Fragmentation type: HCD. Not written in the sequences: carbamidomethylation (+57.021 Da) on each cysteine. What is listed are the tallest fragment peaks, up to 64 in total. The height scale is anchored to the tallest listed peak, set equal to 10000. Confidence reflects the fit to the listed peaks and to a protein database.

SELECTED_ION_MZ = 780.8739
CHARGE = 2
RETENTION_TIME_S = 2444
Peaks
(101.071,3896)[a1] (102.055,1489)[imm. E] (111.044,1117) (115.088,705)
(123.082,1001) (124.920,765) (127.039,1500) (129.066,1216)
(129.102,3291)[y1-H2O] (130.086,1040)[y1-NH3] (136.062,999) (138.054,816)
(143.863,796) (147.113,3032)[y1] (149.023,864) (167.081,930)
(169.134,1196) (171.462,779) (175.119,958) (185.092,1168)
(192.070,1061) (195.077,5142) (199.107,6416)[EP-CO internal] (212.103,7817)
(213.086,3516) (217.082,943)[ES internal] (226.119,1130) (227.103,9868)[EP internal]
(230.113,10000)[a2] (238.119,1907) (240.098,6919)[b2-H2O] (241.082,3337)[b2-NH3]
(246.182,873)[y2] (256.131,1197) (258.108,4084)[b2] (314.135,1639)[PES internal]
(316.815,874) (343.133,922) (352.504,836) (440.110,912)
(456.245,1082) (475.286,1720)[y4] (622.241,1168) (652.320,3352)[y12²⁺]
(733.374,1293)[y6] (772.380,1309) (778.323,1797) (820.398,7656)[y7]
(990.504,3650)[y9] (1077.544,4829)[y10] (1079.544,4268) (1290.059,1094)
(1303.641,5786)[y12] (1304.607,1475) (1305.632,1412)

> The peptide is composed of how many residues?
Number of residues: 14.

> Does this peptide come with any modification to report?
None.

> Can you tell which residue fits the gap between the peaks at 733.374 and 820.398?
The interval measures 87.024 and matches serine (S), residue mass 87.032.

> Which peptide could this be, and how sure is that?
1) QEPESGLSEETQVK, very high